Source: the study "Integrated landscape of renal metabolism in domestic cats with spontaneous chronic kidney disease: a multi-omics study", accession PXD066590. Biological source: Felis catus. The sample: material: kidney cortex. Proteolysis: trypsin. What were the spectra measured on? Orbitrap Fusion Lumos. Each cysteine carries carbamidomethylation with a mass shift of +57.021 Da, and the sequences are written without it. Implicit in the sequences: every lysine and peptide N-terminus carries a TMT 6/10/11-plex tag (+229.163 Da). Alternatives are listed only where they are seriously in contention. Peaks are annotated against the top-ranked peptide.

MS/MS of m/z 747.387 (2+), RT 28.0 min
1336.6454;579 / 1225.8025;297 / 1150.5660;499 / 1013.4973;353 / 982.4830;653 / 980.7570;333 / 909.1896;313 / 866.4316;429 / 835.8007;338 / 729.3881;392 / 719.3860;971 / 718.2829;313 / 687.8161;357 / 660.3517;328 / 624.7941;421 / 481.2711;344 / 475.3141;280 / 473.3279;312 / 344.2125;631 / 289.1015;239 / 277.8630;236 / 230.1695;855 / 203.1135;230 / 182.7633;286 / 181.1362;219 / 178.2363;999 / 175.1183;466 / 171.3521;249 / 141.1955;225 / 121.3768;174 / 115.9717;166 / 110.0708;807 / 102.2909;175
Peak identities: y1 +R at 175.1183; y7 at 866.4316; y8 +F at 1013.4973; y9 +H at 1150.5660; b1 +N at 344.2125; b2 +H at 481.2711; b4 +FT at 729.3881; Imm-H at 110.0708; cleaved tag at 230.1695
Candidate: NHFTVAQYER
Reliability: 0.99
Lower-ranked matches: none found
Mods: only the fixed ones
Explained intensity: 35%
Bond coverage: 5 of 9
Protein: Sulfotransferase (LOC101086557, A0ABI7X3L8)
Protein positions: 266-275
Organism: Felis catus
Precursor neutral mass: 1492.759 Da